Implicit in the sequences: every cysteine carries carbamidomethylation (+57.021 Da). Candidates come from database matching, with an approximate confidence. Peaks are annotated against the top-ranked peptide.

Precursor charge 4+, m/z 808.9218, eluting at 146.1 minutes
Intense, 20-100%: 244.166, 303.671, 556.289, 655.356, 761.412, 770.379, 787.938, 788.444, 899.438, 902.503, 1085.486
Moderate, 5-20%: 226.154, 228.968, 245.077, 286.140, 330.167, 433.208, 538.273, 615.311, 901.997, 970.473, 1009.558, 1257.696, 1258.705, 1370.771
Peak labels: 244.166: y2; 1257.696: y12; 1370.771: y13; 787.938: y15^2; 901.997: y17^2; 556.289: b5; 655.356: b6; 770.379: b7; 899.438: b8; 970.473: b9; 1085.486: b10; 226.154: y2-H2O; 538.273: b5-H2O; 245.077: DE internal; 286.140: DLG internal; 330.167: TLD internal; 433.208: DLGF internal; 788.444: y15^2 isotope; 902.503: y17^2 isotope; 1258.705: y12 isotope
Suggested sequence: AHTFVVDEADMTLDLGFLDTVDKIAASLPK [fairly high]
Chemical formula: C145H230N34O47S; Theoretical neutral mass: 3231.6373 Da; Bonds covered: 11 of 29; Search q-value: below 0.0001; Protein match: DEAD-box ATP-dependent RNA helicase CshB (cshB, A0AAX1JZX5); Taxon: Streptococcus mutans

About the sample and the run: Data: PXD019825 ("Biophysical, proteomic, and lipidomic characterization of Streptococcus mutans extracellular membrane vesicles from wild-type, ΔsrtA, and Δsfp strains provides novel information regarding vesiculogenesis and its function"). The sample was taken from Streptococcus mutans serotype C. The sample: material: cytoplasmic membrane; medium: Terleckyj defined medium; genotype: wild type. Protein digestion was performed with trypsin. Data were collected on Q Exactive HF.